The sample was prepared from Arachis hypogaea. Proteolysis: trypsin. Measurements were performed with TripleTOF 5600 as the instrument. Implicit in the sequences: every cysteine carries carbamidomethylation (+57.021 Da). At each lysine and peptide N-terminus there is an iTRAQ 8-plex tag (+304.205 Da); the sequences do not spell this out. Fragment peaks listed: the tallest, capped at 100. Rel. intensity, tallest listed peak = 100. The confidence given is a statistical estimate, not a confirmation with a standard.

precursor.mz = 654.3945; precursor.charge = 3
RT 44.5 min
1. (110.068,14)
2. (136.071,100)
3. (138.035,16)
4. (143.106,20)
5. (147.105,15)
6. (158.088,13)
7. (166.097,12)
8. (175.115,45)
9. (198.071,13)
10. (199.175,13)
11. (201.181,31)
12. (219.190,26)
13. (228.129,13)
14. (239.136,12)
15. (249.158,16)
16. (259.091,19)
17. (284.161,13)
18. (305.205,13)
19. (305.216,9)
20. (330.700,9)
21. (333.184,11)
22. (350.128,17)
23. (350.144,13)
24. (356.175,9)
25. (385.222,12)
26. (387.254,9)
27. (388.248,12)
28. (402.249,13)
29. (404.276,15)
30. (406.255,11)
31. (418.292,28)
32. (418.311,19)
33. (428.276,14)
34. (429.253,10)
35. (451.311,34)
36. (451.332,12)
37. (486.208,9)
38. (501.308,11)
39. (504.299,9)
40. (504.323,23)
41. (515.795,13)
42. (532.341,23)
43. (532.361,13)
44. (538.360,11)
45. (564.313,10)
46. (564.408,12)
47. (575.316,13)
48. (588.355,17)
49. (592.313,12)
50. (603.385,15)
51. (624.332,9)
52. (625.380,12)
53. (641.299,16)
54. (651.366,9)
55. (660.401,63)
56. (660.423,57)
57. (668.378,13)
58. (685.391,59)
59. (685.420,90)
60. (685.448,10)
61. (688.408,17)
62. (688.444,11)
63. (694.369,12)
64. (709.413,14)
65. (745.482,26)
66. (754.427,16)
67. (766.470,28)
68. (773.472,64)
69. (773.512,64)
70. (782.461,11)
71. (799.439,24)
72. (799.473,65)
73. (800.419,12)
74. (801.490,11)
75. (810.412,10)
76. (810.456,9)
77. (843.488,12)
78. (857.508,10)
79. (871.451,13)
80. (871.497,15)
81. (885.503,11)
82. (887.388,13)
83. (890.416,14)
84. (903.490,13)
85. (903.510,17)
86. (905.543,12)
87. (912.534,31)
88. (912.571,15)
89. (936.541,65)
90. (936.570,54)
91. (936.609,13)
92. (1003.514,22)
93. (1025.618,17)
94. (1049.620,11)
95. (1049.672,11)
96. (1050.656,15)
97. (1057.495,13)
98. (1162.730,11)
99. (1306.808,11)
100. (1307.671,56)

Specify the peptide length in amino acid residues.
Residue count: 15.

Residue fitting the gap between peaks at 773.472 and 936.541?
For a gap of 163.069, the match is tyrosine (Y), with residue mass 163.063.

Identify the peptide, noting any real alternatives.
- INAGIYLLNPSVLNR	confident, 99%

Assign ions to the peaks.
936.54 b6+; 773.47 b5+; 660.40 b4+; 685.39 y6+; 912.53 y8+; 418.29 b1+; 799.44 y7+; 532.34 b2+; 1025.62 y9+; 588.36 y5+; 603.39 b3+; 284.16 internal-PSV; 668.38 y6-NH3+; 402.25 y3+; 385.22 y3-NH3+; 1162.73 b8+; 1049.62 b7+; 501.31 y4+; 504.30 y9-H2O++